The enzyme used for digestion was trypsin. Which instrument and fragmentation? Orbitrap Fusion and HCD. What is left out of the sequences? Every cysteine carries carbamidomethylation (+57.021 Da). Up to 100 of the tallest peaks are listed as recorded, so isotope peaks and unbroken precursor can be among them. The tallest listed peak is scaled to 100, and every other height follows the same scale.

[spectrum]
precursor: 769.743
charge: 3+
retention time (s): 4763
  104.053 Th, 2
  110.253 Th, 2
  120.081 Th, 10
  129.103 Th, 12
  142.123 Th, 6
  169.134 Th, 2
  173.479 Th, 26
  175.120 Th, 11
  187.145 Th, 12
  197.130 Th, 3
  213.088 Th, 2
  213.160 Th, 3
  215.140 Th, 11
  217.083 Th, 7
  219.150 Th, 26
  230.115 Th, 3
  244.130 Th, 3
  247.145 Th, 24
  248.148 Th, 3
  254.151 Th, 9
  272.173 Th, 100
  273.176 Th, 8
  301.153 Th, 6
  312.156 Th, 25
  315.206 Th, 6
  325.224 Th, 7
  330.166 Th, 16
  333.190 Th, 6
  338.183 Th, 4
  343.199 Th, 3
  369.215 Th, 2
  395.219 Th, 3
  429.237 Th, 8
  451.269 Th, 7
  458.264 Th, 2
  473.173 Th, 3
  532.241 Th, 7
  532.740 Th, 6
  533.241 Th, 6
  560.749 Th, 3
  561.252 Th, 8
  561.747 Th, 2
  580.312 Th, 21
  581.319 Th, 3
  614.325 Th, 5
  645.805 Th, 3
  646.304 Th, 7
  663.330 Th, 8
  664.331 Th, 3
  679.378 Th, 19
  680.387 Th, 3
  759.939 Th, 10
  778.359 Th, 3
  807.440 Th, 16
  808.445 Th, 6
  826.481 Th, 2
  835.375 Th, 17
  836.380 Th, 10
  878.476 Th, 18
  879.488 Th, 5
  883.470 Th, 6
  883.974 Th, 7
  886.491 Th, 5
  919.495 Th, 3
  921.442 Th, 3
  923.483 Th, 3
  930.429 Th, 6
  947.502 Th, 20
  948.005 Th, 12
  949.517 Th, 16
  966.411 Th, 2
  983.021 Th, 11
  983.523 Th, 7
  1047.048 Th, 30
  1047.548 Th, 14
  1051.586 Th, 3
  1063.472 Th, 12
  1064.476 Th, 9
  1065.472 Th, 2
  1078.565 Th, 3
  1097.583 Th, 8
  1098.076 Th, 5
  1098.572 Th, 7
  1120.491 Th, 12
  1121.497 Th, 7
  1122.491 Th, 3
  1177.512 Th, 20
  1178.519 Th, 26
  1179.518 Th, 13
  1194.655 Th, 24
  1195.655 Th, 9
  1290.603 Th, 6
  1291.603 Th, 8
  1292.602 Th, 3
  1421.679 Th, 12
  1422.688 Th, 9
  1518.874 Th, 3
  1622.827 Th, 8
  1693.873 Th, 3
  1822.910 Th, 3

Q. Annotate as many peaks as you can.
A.
175.120: y1
272.173: y2
614.325: y5
826.481: y7
1194.655: y11
1518.874: y14
759.939: y14^2
883.470: y16^2
947.502: y18^2
983.021: y19^2
1047.048: y21^2
215.140: b2
343.199: b4
197.130: b2-18
254.151: b3-18
187.145: a2
315.206: a4
230.115: internal TGA
301.153: internal TGAA
312.156: internal VDP
325.224: internal PVK
273.176: y2 iso1
883.974: y16^2 iso1
948.005: y18^2 iso1
983.523: y19^2 iso1
1047.548: y21^2 iso1
1195.655: y11 iso1

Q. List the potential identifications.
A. LTGAAGASCPVKPGDVLVQVDPR
Probability correct: 99%
Not ruled out: none close
Likely co-fragmented peptide: FVIGGPMGDCGLTGR/2 at m/z 768.87, with b2 247.145, y3 333.190, y6 663.330, y7 778.359, y8 835.375, y9 966.411, y10 1063.472, y11 1120.491, y12 1177.512, y13 1290.603